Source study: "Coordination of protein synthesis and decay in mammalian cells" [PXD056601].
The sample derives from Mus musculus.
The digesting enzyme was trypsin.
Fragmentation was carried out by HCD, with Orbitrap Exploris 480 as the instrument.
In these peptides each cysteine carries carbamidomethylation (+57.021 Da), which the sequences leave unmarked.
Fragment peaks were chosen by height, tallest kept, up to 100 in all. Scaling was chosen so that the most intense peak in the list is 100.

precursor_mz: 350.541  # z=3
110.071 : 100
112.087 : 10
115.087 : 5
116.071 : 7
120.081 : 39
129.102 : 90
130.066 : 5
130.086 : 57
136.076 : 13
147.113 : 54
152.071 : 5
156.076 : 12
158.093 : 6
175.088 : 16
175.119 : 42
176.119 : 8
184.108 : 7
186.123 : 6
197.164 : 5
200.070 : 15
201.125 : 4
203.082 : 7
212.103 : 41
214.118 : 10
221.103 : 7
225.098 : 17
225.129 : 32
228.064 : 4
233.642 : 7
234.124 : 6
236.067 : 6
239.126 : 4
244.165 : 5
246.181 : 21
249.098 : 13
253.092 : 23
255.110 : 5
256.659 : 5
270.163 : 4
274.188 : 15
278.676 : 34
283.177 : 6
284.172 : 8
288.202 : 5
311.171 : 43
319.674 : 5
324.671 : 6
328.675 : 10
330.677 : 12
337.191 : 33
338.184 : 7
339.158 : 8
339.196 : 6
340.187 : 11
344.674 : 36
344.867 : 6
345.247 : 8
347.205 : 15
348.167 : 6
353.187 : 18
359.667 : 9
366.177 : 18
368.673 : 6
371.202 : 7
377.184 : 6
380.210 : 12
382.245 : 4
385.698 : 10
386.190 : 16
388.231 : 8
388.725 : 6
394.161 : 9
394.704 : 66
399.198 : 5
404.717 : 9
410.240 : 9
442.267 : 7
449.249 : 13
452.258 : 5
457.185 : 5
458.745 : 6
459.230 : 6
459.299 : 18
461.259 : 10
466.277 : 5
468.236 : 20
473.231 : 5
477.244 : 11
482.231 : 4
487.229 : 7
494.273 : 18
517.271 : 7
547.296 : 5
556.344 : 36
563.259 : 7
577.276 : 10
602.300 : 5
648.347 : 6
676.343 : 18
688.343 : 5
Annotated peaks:
  147.113 y(1) +K
  246.181 y(2) +V
  345.247 y(3) +V
  556.344 y(5) +PN
  278.676 y(5)++
  347.205 y(6)++ +H
  404.717 y(7)++ +D
  461.259 y(8)++ +L
  494.273 b(4)
  353.187 b(6)++ +PN
  452.258 b(8)++ +VV
  129.102 y(1)-H2O
  130.086 y(1)-NH3
  442.267 y(4)-NH3
  270.163 y(5)-NH3++
  340.187 b(3)-NH3
  477.244 b(4)-NH3
  239.126 b(4)-NH3++
  688.343 b(6)-NH3
  344.674 b(6)-NH3++
  466.277 a(4)
  344.867 parent-NH3+++
  311.171 int PNV
  366.177 int LDH
  410.240 int PNVV
  110.071 imm(H)
Best match: KLDHPNVVK (prob. 0.99)
Chemical formula: C47H80N14O13; Calculated monoisotopic mass: 1048.6029 Da; Intensity explained: 44%; Backbone bonds with an ion: 7 of 8; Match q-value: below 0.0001; From protein: Calcium/calmodulin-dependent protein kinase kinase 2 (Camkk2, Q8C078); Protein positions: 242-250; Protein's organism: Mus musculus; Observed mass: 1048.601 Da